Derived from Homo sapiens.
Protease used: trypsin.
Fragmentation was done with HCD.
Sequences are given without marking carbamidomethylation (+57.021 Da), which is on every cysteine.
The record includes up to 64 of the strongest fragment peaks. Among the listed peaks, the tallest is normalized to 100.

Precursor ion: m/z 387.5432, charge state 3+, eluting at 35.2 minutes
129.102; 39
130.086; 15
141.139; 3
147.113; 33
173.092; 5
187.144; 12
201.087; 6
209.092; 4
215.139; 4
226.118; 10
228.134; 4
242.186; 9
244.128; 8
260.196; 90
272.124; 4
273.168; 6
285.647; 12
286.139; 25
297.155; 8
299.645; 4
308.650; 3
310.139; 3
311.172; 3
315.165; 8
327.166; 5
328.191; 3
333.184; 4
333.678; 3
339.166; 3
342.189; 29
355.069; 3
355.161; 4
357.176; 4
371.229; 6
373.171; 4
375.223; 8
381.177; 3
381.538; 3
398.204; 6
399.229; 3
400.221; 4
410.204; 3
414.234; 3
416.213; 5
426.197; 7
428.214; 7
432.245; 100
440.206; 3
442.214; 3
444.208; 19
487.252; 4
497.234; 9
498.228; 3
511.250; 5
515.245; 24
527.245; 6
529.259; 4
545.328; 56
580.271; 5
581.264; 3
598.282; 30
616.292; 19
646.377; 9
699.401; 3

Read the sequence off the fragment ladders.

Since the precursor at m/z 387.5432 has charge 3+, its neutral mass is 1159.608 Da.

The y series is read from the C-terminus and starts from water plus a proton (19.018):
y1 147.113: +128.095 = K
y2 260.196: +113.083 = L/I
y3 375.223: +115.027 = D
y4 432.245: +57.022 = G
y5 545.328: +113.083 = L/I
y6 646.377: +101.049 = T
From the last y ion to the intact peptide (MH+): 514.24 = an unassigned stretch

b series | from N-terminus | start H+ (1.007):
b2 244.128: +243.121 = a gap that could be D + K, or G + W, or R + S
b3 315.165: +71.037 = A
b4 444.208: +129.043 = perhaps E
b5 515.245: +71.037 = A
b6 616.292: +101.047 = T

Combined: (243.121 Da)A(129.043 Da)ATLGDLK. These steps give only the mass of each gap. Mass does not tell L from I, so L stands for either.

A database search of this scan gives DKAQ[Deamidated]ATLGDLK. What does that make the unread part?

243.121: DK, 243.122 by calculation
129.043: Q[Deamidated], 129.043 by calculation
The whole peptide comes to 1159.608 Da, against 1159.608 measured.

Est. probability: 0.99
Matched peaks: {"y1": 147.113, "y2": 260.196, "y3": 375.223, "y4": 432.245, "y5": 545.328, "y5^2+": 273.168, "y6": 646.377, "b2": 244.128, "b3": 315.165, "b4": 444.208, "b5": 515.245, "b6": 616.292, "b6^2+": 308.650, "y1-H2O": 129.102, "y1-NH3": 130.086, "y2-H2O": 242.186, "y4-H2O": 414.234, "y7-H2O": 699.401, "b2-H2O": 226.118, "b3-H2O": 297.155, "b4-H2O": 426.197, "b5-H2O": 497.234, "b6-H2O": 598.282, "b6-H2O^2+": 299.645, "b9-H2O^2+": 442.214, "a4": 416.213, "a5": 487.252, "prec-H2O^3+": 381.538, "internal-AT": 173.092, "internal-TL-CO": 187.144, "internal-AQ[Deamidated]": 201.087, "internal-TL": 215.139, "internal-AQ[Deamidated]A": 272.124, "internal-LGD": 286.139, "internal-AQ[Deamidated]AT": 373.171, "internal-KAQ[Deamidated]A": 400.221}